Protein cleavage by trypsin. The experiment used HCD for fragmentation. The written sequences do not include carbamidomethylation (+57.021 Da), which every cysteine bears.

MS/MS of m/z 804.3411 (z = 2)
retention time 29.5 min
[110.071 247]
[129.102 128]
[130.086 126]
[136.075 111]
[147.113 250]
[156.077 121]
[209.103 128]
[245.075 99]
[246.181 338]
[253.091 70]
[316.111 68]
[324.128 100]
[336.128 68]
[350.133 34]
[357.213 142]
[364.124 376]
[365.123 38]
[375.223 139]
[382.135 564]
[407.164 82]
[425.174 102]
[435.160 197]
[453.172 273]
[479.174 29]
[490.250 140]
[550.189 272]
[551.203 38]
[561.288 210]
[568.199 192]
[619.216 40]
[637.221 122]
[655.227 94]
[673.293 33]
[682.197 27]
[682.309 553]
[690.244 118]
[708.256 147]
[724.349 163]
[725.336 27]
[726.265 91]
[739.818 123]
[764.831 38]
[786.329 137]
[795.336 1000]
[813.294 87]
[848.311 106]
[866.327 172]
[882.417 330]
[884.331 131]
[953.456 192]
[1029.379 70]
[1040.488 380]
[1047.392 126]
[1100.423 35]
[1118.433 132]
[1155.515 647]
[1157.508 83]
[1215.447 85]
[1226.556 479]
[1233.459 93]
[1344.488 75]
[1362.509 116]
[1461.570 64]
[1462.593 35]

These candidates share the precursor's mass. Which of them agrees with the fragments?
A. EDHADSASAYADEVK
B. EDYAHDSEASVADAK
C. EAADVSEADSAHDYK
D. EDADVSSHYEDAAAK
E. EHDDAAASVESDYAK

Answer: A
Matched fragment ions of the b and y series: 26 for A, 6 for B, 3 for C, 6 for D and 7 for E.

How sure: 0.99
Identified fragments:
immonium H: 110.071
y1-H2O: 129.102
y1-NH3: 130.086
immonium Y: 136.075
y1: 147.113
int(HA): 209.103
b2: 245.075
y2: 246.181
int(DH): 253.091
int(ADE): 316.111
int(DHA): 324.128
int(YAD): 350.133
y3-H2O: 357.213
b3-H2O: 364.124
y3: 375.223
b3: 382.135
a4: 425.174
b4-H2O: 435.160
b4: 453.172
int(YADE): 479.174
y4: 490.250
b5-H2O: 550.189
y5: 561.288
b5: 568.199
b6-H2O: 637.221
b6: 655.227
y13++: 682.309
b7-H2O: 708.256
y6: 724.349
b7: 726.265
y14++: 739.818
precursor-H2O++: 795.336
b8: 813.294
b9-H2O: 866.327
y8: 882.417
b9: 884.331
y9: 953.456
b10-H2O: 1029.379
y10: 1040.488
b10: 1047.392
b11-H2O: 1100.423
b11: 1118.433
y11: 1155.515
b12-H2O: 1215.447
y12: 1226.556
b12: 1233.459
b13-H2O: 1344.488
b13: 1362.509
b14: 1461.570